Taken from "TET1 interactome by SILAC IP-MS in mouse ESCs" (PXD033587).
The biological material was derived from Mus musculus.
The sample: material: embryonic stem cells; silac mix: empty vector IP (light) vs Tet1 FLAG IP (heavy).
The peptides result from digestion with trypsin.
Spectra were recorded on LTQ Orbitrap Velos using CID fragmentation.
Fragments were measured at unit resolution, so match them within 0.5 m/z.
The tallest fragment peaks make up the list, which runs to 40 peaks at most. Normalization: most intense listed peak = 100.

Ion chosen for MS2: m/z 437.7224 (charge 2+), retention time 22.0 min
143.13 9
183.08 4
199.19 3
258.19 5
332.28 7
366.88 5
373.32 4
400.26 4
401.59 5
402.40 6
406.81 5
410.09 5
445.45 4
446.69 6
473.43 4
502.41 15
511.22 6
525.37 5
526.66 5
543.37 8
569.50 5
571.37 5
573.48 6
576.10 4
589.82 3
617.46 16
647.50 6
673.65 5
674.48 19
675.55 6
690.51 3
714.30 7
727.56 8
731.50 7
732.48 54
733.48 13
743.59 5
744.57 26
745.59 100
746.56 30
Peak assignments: y2 +FR[Label:13C(6)15N(4)] (332.28); y3 +L (445.45); y4 +G (502.41); y5 +D (617.46); y6 +D (732.48); y6++ (366.88); b2 +AA (143.13); b3 +D (258.19); b4 +D (373.32); b6 +GL (543.37); b7 +F (690.51); b6-H2O (525.37); y6 M+1 (733.48)
Rank 1: AADDGLFR[Label:13C(6)15N(4)] [99%]
Chemical formula: C31[13C]6H57N7[15N]4O13
Mass error: +9.4 ppm
Intensity explained: 33%
Backbone bonds with an ion: 6 of 7
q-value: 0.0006
Source protein: Probable helicase senataxin (Setx, A2AKX3)
Stretches of unproven order: none